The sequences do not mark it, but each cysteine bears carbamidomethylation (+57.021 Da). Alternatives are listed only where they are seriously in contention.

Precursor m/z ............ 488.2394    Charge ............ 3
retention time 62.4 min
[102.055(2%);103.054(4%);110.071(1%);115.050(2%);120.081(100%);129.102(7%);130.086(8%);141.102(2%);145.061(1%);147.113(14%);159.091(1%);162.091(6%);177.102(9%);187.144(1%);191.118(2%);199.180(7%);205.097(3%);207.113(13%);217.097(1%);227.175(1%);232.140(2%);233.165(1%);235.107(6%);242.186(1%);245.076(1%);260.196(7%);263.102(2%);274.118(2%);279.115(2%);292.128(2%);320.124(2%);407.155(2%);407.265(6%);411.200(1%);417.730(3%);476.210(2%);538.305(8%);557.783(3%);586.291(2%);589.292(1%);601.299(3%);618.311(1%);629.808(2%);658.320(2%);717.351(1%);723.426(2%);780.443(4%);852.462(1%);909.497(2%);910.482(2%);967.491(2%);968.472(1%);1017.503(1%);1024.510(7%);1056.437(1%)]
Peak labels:
E immonium	102.055
F immonium	120.081
y1-H2O	129.102
y1-NH3	130.086
int SG	145.061
y1	147.113
int GF-CO	177.102
int GF	205.097
a2	207.113
b2-H2O	217.097
b2	235.107
y2-H2O	242.186
int DE	245.076
y2	260.196
int FD	263.102
b3-H2O	274.118
int MF	279.115
b3	292.128
int GFD	320.124
int SGFD	407.155
y3	407.265
y4	538.305
y8++	586.291
y10++	658.320
y5	780.443
y7	1024.510
b8	1056.437
Best hit: FSGFDEK[GG]MFLK - secure, 99%
PTMs: a diglycine remnant of ubiquitin on K7 | Formula: C68H99N15O19S | Observed mass: 1461.696 Da | Residues whose order the peaks leave open: D5-E6

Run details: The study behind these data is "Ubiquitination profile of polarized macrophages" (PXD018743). Organism: Mus musculus. Conditions of this sample: material: macrophages; treatment: lipopolysaccharide; extract: K-ε-GG ubiquitin remnant peptide enrichment. The digest was prepared with trypsin. The peptide ions were fragmented by HCD; the mass spectrometer was Q Exactive.